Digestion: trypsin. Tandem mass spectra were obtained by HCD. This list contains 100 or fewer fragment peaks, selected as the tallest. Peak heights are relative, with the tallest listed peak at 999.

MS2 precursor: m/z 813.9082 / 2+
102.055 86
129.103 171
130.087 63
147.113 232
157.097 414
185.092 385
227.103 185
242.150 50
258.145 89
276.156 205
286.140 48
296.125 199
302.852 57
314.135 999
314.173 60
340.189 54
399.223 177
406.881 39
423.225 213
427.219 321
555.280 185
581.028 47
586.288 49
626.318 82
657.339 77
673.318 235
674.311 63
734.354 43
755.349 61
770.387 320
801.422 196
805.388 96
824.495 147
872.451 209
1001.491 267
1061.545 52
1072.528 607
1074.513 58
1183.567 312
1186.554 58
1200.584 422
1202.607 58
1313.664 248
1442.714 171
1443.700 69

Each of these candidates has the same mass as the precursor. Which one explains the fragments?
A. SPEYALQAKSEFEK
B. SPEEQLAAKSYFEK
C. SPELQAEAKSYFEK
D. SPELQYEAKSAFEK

Best fit: C
b and y ion matches: 9 for A, 14 for B, 20 for C and 13 for D.

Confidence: almost certain
Peak identities: E immonium at 102.06; y1-H2O at 129.10; y1-NH3 at 130.09; y1 at 147.11; a2 at 157.10; b2 at 185.09; internal PE at 227.10; internal LQ at 242.15; y2-H2O at 258.15; y2 at 276.16; a3 at 286.14; b3-H2O at 296.13; b3 at 314.14; internal PEL at 340.19; a4 at 399.22; y3 at 423.23; b4 at 427.22; b5 at 555.28; y4 at 586.29; b6 at 626.32; y11++ at 657.34; y5 at 673.32; b7 at 755.35; y13++ at 770.39; y6 at 801.42; precursor-NH3++ at 805.39; y7 at 872.45; y8 at 1001.49; y9 at 1072.53; y10-NH3 at 1183.57; y10 at 1200.58; y11 at 1313.66; y12 at 1442.71